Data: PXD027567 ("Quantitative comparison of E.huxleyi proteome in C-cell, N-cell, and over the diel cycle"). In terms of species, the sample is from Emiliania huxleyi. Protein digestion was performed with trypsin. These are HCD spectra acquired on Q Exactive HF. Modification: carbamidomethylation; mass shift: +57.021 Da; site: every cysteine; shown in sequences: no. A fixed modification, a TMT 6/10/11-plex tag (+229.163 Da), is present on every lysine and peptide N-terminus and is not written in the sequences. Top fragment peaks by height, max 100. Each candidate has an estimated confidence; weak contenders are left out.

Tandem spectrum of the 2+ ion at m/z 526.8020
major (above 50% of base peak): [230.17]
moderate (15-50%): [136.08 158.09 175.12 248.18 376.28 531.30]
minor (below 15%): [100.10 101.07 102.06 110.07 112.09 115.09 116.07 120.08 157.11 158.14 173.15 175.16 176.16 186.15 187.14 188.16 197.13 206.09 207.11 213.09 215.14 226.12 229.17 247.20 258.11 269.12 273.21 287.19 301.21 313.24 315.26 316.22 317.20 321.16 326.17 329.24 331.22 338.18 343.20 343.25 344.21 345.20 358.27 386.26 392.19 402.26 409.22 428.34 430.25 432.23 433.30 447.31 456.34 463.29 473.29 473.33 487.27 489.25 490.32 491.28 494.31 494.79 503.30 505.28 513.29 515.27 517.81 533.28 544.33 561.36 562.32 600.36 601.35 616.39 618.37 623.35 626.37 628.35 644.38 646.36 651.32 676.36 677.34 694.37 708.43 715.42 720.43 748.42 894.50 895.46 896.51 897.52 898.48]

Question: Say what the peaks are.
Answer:
m/z 175.12: y1
m/z 338.18: y2
m/z 409.22: y3
m/z 623.35: y5
m/z 301.21: b1
m/z 430.25: b2
m/z 531.30: b3
m/z 644.38: b4
m/z 715.42: b5
m/z 157.11: y1-H2O
m/z 158.09: y1-NH3
m/z 321.16: y2-NH3
m/z 392.19: y3-NH3
m/z 505.28: y4-NH3
m/z 513.29: b3-H2O
m/z 626.37: b4-H2O
m/z 273.21: a1
m/z 402.26: a2
m/z 503.30: a3
m/z 616.39: a4
m/z 102.06: imm. E
m/z 112.09: imm. R-NH3
m/z 136.08: imm. Y
m/z 230.17: cleaved tag

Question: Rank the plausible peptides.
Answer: AETIAYR
Est. probability: 99%

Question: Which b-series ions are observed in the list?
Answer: b1, b2, b3, b4 and b5.

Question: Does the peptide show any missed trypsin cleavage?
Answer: No missed sites.

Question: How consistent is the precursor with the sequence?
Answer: Theory gives m/z 526.8005; the error is then +2.8 ppm.